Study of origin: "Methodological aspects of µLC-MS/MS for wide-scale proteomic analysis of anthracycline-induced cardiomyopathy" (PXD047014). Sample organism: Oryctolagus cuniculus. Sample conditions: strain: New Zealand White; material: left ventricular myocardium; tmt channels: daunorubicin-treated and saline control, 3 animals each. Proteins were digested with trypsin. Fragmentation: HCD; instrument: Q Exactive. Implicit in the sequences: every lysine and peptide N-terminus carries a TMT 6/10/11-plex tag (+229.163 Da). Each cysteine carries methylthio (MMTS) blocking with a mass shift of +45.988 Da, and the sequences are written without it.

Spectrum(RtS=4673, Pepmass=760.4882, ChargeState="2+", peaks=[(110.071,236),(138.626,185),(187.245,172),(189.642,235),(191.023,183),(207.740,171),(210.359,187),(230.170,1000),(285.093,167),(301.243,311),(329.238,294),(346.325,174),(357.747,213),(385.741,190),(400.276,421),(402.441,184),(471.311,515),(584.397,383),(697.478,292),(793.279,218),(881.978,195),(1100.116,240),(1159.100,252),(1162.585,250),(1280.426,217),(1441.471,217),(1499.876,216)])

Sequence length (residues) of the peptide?
10 amino acid residues.

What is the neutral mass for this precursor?
1518.962 Da. Working: subtract the proton mass 1.00728 from the m/z, then multiply by 2.

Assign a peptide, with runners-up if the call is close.
* VAAILQGVYK	high, 95%

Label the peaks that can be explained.
230.17,whole tag
301.24,a1
329.24,b1
400.28,b2
471.31,b3
584.40,b4
697.48,b5

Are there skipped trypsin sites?
No missed cleavages.

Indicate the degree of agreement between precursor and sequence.
Against the calculated m/z of 760.4842, the error is +5.2 ppm.

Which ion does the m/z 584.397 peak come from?
m/z 584.397 is labelled b4, which refers to the first 4 residues (VAAI), charge 1+.